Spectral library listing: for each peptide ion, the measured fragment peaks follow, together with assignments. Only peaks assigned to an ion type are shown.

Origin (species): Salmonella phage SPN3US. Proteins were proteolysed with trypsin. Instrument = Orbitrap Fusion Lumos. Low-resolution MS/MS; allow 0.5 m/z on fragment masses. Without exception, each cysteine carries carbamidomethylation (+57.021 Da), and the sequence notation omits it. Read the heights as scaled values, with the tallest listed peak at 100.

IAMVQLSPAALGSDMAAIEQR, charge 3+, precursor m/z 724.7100
104.1 26 Imm-M
157.1 33 a2 or y1-H2O
175.2 32 y1
185.2 56 b2
272.1 24 b5 2+
303.2 49 y2
316.1 26 b3
397.3 25 b4-H2O
415.2 25 b4
432.2 48 y3
491.9 26 b10 2+
543.3 31 b5
545.3 60 y4
611.3 23 b13-H2O 2+
616.3 100 y5
656.4 29 b6
687.4 84 y6
743.3 27 b15 2+ or b7
814.4 30 b17 2+
815.4 33 y16 2+
818.4 49 y7
933.5 31 y8
982.5 30 b10
1077.5 70 y10
Confidence: high

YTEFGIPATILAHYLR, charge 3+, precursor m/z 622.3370
120.1 24 Imm-F
136.1 57 Imm-Y
175.1 18 y1
237.2 28 a2
247.1 30 b2-H2O
265.1 20 b2
376.2 22 b3-H2O
394.2 14 b3
494.1 17 y8 2+
523.2 16 b4-H2O
577.9 100 y10 2+
588.3 20 y4
604.3 39 b11 2+
659.4 27 y5
772.4 27 y6
1154.6 58 y10
Confidence: high